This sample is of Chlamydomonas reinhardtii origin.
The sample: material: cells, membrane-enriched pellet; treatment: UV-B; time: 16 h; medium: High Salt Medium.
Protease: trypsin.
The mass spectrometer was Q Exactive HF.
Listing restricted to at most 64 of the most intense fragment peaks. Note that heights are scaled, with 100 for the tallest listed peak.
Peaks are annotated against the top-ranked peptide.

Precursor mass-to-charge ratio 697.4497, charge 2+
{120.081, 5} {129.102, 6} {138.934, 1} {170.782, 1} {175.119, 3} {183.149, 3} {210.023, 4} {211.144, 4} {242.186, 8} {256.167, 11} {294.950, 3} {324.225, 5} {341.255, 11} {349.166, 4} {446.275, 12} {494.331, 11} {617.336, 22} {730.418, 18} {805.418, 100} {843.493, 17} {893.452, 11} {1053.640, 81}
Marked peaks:
617.336: y6
730.418: y7 +L
843.493: y8 +I
1053.640: y10 +PL
242.186: b2 +IK
341.255: b3 +V
129.102: y1-H2O
324.225: b3-NH3
183.149: int PL-CO
211.144: int PL
494.331: int PLILG
Candidate: IKVPLILGIWGGK
Confidence in the match: highly likely
Calculated monoisotopic mass: 1392.8857 Da
Share of listed intensity explained: 54%
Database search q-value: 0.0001
Neutral mass: 1392.885 Da
Residues the ladder does not order: I1-K2, P4-L5, G8-K13